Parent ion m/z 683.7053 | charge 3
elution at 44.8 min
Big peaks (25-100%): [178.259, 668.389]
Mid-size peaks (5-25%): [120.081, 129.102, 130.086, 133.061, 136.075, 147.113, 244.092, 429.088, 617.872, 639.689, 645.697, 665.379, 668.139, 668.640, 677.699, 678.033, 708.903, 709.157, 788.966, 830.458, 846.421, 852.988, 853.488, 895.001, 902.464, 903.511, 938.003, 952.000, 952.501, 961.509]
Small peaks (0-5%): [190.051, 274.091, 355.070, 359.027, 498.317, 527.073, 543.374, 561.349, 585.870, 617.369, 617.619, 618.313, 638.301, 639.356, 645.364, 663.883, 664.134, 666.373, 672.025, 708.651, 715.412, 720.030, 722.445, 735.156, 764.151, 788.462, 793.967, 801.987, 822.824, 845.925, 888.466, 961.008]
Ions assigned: 147.11 is y1 | 585.87 is y9^2 | 788.46 is y12^2 | 852.99 is y13^2 | 903.51 is y14^2 | 645.36 is y15^3 | 244.09 is b2 | 845.93 is b13^2 | 902.46 is b14^2 | 952.00 is b15^2 | 129.10 is y1-18 | 130.09 is y1-17 | 895.00 is y14-17^2 | 677.70 is parent-18^3 | 678.03 is parent-17^3 | 136.08 is immonium Y | 645.70 is y15^3 13C | 788.97 is y12^2 13C | 846.42 is b13^2 13C | 853.49 is y13^2 13C | 952.50 is b15^2 13C
Suggested sequence: DQTEYLEERRIKEIVK (90%)
Precursor mass error: +1.9 ppm; Bonds covered: 8 of 15; Source protein: Heat shock protein HSP 90-alpha (HSP90AA1, P07900); Neutral mass: 2048.094 Da

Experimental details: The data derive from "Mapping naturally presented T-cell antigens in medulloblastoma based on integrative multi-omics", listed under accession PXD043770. Sample organism: Homo sapiens. Experimental condition: material: brain tumor tissue; clinical group: medulloblastoma; extract: HLA class II immunoprecipitation (Tü39 and L243). No digest: the peptides were measured without adding a protease. The instrument was Orbitrap Fusion Lumos, and the fragmentation method was HCD.